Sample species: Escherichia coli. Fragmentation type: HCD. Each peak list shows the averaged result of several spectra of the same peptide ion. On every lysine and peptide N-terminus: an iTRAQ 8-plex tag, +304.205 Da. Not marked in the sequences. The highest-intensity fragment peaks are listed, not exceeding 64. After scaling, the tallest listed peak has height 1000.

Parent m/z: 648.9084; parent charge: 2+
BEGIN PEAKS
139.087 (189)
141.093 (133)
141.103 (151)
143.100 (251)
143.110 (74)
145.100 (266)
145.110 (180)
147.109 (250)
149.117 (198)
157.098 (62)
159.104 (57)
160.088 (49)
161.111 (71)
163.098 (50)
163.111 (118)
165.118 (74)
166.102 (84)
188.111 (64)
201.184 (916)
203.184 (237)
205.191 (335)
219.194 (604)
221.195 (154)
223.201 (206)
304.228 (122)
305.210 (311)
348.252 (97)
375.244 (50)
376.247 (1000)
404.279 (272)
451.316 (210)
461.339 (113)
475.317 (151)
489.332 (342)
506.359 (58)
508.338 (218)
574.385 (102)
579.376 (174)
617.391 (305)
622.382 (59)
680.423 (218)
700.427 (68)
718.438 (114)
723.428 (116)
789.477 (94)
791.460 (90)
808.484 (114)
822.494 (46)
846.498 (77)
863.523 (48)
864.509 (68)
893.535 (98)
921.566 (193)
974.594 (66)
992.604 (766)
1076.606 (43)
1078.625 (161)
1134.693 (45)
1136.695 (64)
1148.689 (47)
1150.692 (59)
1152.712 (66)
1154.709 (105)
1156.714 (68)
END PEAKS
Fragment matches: 305.210 -> cleaved tag; 348.252 -> a1; 376.247 -> b1; 451.316 -> y1; 461.339 -> a2; 489.332 -> b2; 508.338 -> y2; 579.376 -> y3; 617.391 -> b3; 680.423 -> y4; 700.427 -> b4-H2O; 718.438 -> b4; 789.477 -> b5; 791.460 -> y5-NH3; 808.484 -> y5; 846.498 -> b6; 921.566 -> y6
Best hit: ALQTAGK - confident
Formula: C43[13C]14H101N15[15N]2O16
Matched intensity: 33%